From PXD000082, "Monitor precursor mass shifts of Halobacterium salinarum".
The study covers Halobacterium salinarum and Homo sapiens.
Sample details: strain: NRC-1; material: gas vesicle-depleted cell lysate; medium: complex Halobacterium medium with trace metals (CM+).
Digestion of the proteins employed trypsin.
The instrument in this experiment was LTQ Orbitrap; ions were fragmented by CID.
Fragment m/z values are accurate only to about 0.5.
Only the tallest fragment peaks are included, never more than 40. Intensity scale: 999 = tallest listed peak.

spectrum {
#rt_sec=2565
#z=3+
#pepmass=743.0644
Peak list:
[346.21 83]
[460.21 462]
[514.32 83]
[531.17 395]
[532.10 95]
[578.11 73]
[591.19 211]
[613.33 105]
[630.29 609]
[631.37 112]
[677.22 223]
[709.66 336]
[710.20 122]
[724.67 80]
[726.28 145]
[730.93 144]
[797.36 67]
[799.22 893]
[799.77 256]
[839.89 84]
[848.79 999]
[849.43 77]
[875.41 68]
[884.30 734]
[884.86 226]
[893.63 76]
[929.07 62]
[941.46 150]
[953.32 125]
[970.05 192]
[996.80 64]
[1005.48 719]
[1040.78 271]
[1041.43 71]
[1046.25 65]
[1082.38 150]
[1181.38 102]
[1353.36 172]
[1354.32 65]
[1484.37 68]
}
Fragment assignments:
346.21: y(4)+
460.21: y(5)+
531.17: y(6)+
532.10: y(6)+ isotope
591.19: b(13)++
613.33: y(7)-NH3+
630.29: y(7)+
631.37: y(7)+ isotope
677.22: b(15)++
726.28: b(8)+
797.36: b(9)+
799.22: b(17)++
839.89: b(18)-H2O++
848.79: b(18)++
875.41: b(19)-H2O++
884.30: b(19)++
929.07: y(20)++
941.46: b(20)++
953.32: b(11)+
970.05: b(21)++
1005.48: b(22)++
1040.78: b(23)++
1046.25: y(11)+
1082.38: b(12)+
1181.38: b(13)+
1353.36: b(15)+
1354.32: b(15)+ isotope
Proposed peptide: VGTIGGLQAGVEVGDMIVANGAAK [very strong]
Modified residues: none
Chemical formula: C95H163N27O32S
Error: +1.6 ppm
Share of listed intensity explained: 81%
Taxon: Halobacterium salinarum
Neutral mass: 2226.171 Da